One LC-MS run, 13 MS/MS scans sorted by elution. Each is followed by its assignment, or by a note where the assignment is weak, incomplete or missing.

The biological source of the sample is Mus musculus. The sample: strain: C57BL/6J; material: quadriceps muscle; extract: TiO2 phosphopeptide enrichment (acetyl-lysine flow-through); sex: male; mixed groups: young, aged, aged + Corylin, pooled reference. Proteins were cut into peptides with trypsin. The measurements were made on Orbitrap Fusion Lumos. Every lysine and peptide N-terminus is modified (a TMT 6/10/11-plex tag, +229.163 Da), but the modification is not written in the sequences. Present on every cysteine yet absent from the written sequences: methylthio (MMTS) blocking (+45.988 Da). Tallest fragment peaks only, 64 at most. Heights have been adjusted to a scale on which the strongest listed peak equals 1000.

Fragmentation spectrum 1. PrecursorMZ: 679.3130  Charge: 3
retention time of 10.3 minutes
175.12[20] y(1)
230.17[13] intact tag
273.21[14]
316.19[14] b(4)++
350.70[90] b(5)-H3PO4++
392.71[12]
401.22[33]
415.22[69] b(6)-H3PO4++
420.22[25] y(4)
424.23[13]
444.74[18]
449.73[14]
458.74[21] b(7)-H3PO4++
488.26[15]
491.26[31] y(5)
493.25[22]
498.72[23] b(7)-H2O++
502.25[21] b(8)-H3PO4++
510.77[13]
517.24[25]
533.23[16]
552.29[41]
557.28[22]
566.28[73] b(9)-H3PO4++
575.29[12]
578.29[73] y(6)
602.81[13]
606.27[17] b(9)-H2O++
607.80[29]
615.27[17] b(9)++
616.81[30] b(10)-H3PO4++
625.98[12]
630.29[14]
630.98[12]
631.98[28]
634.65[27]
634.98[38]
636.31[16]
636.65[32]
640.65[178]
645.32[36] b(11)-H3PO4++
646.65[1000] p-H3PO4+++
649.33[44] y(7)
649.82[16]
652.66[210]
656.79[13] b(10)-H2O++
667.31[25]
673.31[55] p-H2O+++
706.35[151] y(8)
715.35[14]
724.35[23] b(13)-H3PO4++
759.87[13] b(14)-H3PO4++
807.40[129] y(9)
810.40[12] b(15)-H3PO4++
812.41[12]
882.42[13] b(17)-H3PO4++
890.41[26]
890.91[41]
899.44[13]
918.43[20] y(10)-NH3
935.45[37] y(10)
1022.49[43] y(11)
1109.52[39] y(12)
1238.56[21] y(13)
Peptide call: SRTGS(+79.97)ESSQTGASATSGR (confidence 80%) / S(+79.97)RTGSESSQTGASATSGR (confidence 15%)
The site of the modification is ambiguous.
Source protein: Eukaryotic translation initiation factor 4B (Eif4b, Q8BGD9)

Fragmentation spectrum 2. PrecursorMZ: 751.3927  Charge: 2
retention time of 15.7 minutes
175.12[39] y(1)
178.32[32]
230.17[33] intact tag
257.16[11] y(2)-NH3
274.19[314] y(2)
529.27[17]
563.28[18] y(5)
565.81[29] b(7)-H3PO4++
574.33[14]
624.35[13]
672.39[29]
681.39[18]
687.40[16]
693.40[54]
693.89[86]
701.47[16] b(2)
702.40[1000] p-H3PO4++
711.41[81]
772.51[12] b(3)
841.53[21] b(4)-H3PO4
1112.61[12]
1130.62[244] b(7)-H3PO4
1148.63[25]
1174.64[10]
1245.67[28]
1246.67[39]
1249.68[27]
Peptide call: NKAS(+79.97)SSDVR (confidence 95%)
Precursor mass error: +0.4 ppm | Intensity explained: 78% | Source protein: Utrophin (Utrn, E9Q6R7) | Order not fixed by the main ion series: N1-K2, S5-D7

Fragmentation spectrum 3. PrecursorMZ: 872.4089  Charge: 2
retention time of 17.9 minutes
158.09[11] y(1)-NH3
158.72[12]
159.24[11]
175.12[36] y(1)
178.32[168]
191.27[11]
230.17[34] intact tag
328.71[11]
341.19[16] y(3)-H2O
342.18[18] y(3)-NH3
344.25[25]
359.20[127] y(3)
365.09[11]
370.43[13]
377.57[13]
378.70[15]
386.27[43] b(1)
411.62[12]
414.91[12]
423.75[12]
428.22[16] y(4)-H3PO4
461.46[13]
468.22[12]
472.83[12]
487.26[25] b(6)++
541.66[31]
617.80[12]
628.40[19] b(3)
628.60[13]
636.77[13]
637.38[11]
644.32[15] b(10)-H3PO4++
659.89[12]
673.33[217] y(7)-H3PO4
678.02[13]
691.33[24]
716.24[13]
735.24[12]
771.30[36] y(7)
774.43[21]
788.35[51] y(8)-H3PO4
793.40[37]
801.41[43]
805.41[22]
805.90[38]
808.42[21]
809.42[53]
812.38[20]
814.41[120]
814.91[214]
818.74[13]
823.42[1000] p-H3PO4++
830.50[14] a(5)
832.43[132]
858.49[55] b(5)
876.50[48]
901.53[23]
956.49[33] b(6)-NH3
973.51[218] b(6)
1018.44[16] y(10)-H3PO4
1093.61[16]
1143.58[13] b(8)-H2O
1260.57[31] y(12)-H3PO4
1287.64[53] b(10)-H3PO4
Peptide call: RLETEDTSGS(+79.97)PSR (confidence 95%)
Precursor mass error: -0.4 ppm | Intensity explained: 61% | Source protein: Lamin-B2 (Lmnb2, P21619) | Order not fixed by the main ion series: L2-E3, T4-E5, T7-S10, P11-S12

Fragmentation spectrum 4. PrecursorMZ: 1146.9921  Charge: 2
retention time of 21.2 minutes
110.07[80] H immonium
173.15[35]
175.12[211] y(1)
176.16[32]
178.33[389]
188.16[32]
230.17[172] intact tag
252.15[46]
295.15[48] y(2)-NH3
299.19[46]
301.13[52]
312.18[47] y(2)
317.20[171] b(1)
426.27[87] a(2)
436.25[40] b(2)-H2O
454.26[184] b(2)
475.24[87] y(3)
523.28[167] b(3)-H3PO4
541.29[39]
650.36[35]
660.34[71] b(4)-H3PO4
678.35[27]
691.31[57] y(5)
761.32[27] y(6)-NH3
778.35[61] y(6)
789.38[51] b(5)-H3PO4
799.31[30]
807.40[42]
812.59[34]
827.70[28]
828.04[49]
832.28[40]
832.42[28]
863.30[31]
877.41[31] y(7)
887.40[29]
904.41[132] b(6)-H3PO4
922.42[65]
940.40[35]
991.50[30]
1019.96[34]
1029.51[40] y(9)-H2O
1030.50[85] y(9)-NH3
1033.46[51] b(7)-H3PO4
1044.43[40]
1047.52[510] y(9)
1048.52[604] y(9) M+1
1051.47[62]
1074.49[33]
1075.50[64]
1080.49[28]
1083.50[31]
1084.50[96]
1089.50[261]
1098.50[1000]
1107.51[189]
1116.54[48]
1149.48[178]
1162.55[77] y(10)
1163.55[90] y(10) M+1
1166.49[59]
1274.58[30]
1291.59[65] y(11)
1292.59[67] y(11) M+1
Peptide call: SHS(+79.97)HEDEDGIVSSEYHR (confidence 98%)
Precursor mass error: +2.1 ppm | Intensity explained: 50% | Source protein: Histidine rich calcium binding protein (Hrc, G5E8J6) | Order not fixed by the main ion series: S3-D6, G9-I10, S13-E14

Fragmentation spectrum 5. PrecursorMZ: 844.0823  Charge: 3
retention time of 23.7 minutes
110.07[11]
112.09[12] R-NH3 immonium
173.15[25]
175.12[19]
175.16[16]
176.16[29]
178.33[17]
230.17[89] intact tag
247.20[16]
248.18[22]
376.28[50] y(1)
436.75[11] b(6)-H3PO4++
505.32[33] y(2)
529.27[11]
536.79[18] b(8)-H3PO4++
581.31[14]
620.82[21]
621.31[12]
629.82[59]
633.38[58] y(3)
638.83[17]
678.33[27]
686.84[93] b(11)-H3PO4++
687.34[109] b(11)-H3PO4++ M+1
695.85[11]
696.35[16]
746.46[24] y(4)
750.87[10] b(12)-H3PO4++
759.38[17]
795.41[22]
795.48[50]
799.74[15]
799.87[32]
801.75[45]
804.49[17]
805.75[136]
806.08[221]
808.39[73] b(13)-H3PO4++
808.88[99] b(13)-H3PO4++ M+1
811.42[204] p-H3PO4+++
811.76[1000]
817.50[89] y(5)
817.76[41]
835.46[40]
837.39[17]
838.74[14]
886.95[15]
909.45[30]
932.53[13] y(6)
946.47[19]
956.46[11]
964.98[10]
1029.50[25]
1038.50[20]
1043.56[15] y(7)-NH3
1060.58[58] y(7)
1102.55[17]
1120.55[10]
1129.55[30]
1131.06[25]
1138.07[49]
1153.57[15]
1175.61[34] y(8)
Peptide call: S(+79.97)RSSSRAEANDQDAIQEK (confidence 40%) / SRSSS(+79.97)RAEANDQDAIQEK (confidence 20%) / SRSS(+79.97)SRAEANDQDAIQEK (confidence 20%) / SRS(+79.97)SSRAEANDQDAIQEK (confidence 20%)
The site of the modification is ambiguous.
Source protein: Myotilin (Myot, Q9JIF9)

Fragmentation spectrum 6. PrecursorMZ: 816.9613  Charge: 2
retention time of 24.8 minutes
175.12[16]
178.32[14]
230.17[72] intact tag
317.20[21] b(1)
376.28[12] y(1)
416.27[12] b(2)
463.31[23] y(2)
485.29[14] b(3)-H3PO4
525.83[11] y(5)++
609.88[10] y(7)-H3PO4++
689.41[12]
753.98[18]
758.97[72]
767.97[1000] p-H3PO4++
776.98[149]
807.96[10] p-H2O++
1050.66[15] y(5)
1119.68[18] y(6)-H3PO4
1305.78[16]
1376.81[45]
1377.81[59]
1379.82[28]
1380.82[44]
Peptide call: SVS(+79.97)KTESK (confidence 99%)
Precursor mass error: -1.4 ppm | Intensity explained: 72% | Source protein: PGC-1 and ERR-induced regulator in muscle protein 1 (Perm1, Q149B8) | Order not fixed by the main ion series: K4-E6

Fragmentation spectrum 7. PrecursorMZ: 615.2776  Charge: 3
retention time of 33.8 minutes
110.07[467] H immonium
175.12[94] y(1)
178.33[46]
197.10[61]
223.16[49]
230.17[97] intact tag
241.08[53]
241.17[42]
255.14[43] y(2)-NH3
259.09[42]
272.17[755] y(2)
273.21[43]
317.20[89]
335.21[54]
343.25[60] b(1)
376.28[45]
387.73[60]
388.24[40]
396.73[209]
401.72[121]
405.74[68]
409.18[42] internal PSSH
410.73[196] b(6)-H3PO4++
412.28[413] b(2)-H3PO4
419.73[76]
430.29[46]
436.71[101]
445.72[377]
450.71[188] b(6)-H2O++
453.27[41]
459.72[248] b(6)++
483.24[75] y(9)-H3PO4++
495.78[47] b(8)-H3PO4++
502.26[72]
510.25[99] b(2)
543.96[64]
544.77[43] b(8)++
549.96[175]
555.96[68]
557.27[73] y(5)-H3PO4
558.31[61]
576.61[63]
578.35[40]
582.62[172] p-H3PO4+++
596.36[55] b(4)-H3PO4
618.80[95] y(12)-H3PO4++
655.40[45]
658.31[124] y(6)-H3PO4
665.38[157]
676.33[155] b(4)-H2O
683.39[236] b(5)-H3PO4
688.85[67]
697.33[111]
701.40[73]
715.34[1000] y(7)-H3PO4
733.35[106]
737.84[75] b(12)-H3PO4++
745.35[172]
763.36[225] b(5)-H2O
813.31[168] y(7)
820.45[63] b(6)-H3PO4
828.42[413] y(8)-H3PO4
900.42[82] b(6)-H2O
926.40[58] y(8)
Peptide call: LS(+79.97)PSSHIGTSES(+79.97)PR (confidence 95%)
Precursor mass error: -0.4 ppm | Intensity explained: 67% | Source protein: Proline rich 33 (Prr33, A0A571BD03) | Order not fixed by the main ion series: P3-H6, T9-S12

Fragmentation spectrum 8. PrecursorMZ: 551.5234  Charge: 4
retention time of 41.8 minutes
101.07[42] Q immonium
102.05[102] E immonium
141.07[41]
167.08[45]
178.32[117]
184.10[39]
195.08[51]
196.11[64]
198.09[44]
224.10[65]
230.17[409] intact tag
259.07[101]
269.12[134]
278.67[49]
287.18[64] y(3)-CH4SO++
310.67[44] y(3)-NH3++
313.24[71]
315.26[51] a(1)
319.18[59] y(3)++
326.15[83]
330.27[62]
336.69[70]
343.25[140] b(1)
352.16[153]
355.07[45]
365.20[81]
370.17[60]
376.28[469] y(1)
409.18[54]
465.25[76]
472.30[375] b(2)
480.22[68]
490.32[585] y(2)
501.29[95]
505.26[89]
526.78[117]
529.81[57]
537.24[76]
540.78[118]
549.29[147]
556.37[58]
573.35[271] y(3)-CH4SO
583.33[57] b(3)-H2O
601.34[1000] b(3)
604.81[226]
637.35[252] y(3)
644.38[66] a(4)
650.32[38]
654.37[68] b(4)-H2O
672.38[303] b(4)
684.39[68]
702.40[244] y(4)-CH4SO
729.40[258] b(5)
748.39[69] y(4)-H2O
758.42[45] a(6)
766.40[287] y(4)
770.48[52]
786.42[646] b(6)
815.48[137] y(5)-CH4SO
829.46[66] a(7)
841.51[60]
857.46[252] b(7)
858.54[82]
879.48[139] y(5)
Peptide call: LEEAGGATS(+79.97)AQIEM(+15.99)NK (confidence 70%) / LEEAGGAT(+79.97)SAQIEM(+15.99)NK (confidence 25%)
The site of the modification is ambiguous.

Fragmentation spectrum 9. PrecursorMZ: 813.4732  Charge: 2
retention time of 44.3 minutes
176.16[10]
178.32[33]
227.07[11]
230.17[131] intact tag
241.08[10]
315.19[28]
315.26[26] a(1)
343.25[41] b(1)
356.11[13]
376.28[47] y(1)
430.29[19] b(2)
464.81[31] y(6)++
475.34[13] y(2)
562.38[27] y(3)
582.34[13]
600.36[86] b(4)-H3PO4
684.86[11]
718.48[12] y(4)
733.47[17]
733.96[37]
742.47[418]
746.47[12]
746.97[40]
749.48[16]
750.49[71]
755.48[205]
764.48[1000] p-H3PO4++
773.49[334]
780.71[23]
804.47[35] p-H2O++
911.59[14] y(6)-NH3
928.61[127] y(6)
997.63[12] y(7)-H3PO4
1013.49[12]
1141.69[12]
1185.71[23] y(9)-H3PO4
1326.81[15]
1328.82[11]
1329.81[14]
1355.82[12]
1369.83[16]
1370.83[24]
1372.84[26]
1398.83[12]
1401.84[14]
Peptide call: ISTS(+79.97)PIRSVK (confidence 95%) / IST(+79.97)SPIRSVK (confidence 5%)
The site of the modification is ambiguous.
Precursor mass error: -0.0 ppm | Intensity explained: 53% | Source protein: Titin (Ttn, A2ASS6) | Order not fixed by the main ion series: T3-S4, P5-I6

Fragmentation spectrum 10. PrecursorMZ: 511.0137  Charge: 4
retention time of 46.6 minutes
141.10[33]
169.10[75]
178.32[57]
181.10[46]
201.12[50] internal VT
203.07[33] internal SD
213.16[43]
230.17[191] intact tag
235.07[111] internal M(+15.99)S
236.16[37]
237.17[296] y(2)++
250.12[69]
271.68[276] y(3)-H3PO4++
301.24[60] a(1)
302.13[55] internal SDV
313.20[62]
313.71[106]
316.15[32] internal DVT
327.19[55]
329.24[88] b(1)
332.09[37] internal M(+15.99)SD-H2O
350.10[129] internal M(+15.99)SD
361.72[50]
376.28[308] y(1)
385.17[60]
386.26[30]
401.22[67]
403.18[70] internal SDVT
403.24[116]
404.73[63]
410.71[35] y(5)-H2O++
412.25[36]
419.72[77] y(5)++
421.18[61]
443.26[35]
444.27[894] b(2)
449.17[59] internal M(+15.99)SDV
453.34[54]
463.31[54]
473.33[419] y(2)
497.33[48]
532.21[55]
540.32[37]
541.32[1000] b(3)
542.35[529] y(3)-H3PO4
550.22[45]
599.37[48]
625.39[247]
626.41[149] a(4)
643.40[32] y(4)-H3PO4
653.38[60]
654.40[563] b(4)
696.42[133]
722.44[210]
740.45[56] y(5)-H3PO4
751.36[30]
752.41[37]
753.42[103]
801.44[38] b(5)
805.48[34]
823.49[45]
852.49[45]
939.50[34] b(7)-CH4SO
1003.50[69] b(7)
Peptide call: VDPIM(+15.99)SDVTPTS(+79.97)PK (confidence 99%)
Precursor mass error: +0.0 ppm | Intensity explained: 70% | Source protein: Nascent polypeptide-associated complex subunit alpha, muscle-specific form (Naca, P70670) | Order not fixed by the main ion series: S6-D7, V8-T9, P10-S12

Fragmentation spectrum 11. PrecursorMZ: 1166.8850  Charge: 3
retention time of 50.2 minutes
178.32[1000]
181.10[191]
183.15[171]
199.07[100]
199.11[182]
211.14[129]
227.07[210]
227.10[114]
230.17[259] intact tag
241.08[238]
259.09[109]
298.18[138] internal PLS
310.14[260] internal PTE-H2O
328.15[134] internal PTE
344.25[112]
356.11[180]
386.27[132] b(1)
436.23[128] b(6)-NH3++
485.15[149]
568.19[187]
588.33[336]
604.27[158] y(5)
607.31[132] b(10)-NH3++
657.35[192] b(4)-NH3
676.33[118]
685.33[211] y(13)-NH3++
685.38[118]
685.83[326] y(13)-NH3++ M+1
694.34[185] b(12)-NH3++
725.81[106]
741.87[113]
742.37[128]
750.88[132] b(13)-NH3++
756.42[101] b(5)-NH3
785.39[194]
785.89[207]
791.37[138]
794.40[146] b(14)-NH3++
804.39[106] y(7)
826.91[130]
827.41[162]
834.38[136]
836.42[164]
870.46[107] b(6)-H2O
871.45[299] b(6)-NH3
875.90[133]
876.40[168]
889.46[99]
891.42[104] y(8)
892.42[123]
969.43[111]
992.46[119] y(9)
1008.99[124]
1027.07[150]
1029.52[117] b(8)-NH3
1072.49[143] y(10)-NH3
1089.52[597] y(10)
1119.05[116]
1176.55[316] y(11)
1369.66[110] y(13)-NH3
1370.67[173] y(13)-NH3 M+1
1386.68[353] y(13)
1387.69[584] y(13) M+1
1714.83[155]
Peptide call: RSNSVDTGPSSSLST(+79.97)PTEPLSPTSSLGEERN (confidence 20%) / RSNSVDTGPSSSLS(+79.97)TPTEPLSPTSSLGEERN (confidence 15%) / RSNSVDTGPSS(+79.97)SLSTPTEPLSPTSSLGEERN (confidence 15%) / RSNSVDTGPSSS(+79.97)LSTPTEPLSPTSSLGEERN (confidence 10%)
The site of the modification is ambiguous.

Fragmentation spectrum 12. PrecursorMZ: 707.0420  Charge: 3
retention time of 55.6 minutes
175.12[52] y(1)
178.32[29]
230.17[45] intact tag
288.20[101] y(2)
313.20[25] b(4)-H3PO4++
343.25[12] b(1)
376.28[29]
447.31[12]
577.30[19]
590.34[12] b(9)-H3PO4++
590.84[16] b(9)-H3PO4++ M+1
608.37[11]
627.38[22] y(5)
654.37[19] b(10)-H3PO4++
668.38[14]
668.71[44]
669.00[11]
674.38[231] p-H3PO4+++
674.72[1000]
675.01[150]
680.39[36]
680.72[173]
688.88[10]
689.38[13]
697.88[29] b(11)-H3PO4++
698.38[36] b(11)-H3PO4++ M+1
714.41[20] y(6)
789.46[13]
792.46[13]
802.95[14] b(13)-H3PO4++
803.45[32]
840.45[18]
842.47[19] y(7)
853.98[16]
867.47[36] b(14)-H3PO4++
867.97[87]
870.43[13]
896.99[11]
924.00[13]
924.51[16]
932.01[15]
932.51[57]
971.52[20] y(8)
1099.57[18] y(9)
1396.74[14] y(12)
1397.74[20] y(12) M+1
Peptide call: LGS(+79.97)RPSIQEQSPLELR (confidence 98%)
Precursor mass error: +0.2 ppm | Intensity explained: 29% | Source protein: Xin actin-binding repeat-containing protein 1 (Xirp1, O70373) | Order not fixed by the main ion series: G2-R4, P5-I7, P12-E14

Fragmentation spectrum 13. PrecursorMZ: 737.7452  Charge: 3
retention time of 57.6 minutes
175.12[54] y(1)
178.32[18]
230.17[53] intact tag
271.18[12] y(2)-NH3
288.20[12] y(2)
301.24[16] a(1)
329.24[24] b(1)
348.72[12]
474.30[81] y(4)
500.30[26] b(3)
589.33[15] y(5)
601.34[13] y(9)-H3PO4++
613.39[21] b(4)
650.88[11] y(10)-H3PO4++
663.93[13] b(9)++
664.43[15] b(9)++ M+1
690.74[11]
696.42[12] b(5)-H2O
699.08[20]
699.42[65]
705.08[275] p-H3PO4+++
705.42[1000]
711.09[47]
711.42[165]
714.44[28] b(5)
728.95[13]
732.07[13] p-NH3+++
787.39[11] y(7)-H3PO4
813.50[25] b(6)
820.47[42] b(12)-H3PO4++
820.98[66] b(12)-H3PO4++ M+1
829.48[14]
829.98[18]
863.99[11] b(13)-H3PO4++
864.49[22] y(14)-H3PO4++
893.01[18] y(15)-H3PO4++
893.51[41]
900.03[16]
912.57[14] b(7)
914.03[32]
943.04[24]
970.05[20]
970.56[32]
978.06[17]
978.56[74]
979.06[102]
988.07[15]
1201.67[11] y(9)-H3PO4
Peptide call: VGNLTVVGKES(+79.97)DSVLR (confidence 99%)
Precursor mass error: +2.7 ppm | Intensity explained: 34% | Source protein: Aspartate aminotransferase, cytoplasmic (Got1, P05201) | Order not fixed by the main ion series: G2-N3, G8-K9, E10-S11, S13-V14